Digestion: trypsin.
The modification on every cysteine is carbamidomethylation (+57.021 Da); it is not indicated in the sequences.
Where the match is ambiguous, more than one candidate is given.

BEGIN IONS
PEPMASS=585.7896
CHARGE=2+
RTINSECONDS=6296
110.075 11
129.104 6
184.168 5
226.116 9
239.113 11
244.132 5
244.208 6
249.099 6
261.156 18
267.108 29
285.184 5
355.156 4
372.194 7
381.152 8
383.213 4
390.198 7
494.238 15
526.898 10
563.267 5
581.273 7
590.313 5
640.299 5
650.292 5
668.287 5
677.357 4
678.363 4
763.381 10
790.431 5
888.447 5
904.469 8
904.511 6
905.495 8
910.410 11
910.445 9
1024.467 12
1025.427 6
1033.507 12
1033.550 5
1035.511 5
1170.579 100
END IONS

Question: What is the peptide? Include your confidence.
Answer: HENISSLENK
ID confidence: 99%

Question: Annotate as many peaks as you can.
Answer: precursor at 1170.579, b2 at 267.108, y2 at 261.156, b4 at 494.238, y9 at 1033.507, b9 at 1024.467, b8 at 910.410, a2 at 239.113, b7-18 at 763.381, y8 at 904.469, b3 at 381.152, y3-18 at 372.194, y3 at 390.198, b5 at 581.273, b2-18 at 249.099, b6 at 668.287, y2-17 at 244.132, b6-18 at 650.292, b5-18 at 563.267, y5 at 590.313, a6 at 640.299, y7 at 790.431, y6 at 677.357